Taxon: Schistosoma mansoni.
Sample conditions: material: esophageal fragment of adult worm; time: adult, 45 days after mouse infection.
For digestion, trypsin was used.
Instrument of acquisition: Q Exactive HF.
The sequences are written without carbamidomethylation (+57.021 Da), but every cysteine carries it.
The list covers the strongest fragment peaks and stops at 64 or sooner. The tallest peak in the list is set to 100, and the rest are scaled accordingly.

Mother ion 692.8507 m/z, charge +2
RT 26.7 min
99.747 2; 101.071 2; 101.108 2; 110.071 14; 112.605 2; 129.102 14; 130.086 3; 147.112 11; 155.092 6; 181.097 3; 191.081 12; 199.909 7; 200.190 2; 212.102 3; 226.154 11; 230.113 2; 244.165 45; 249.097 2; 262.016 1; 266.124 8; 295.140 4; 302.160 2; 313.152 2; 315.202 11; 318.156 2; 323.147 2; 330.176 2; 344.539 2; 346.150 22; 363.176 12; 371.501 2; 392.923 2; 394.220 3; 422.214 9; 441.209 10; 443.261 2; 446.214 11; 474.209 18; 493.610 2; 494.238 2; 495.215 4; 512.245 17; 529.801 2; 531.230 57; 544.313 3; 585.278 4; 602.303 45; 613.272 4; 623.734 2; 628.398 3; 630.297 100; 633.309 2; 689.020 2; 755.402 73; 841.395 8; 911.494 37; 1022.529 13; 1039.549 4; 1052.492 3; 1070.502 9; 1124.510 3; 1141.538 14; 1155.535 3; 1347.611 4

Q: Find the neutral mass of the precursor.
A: 1383.687 Da, which is the difference m/z − 1.00728 multiplied by 2.

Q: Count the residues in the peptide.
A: It contains 13 residues.

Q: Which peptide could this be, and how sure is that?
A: (pyro)-QPHQGVPNTQAPK
Reliability: firm, 99%

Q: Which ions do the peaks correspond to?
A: 630.297 (b6), 755.402 (y7), 531.230 (b5), 244.165 (y2), 602.303 (a6), 911.494 (y9), 346.150 (b3), 474.209 (b4), 512.245 (internal PNTQA), 110.071 (immonium H), 1141.538 (b11), 129.102 (y1-H2O), 1022.529 (y10-NH3), 363.176 (internal PHQ), 191.081 (b2-H2O), 147.112 (y1), 226.154 (y2-H2O), 446.214 (a4), 315.202 (y3), 441.209 (internal PNTQ), 1070.502 (b10), 422.214 (internal HQGV), 266.124 (internal HQ), 841.395 (b8), 613.272 (b6-NH3), 1039.549 (y10), 295.140 (internal PNT-H2O), 181.097 (a2), 1124.510 (b11-NH3), 212.102 (internal PN), 1052.492 (b10-H2O), 130.086 (y1-NH3), 544.313 (y5), 318.156 (a3), 323.147 (internal HQG), 313.152 (internal PNT), 443.261 (y4), 230.113 (internal TQ), 101.108 (immonium K), 101.071 (immonium Q)

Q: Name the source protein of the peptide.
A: Rna-binding ras-gap sh3 binding protein related (A0A3Q0KDZ3), residues 263 to 275 (shared; other genes: 1).

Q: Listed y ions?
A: y1, y2, y3, y4, y5, y7, y9 and y10.

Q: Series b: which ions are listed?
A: b3, b4, b5, b6, b8, b10 and b11.

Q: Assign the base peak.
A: The ion b6 accounts for m/z 630.297: the first 6 residues (QPHQGV), charge 1+.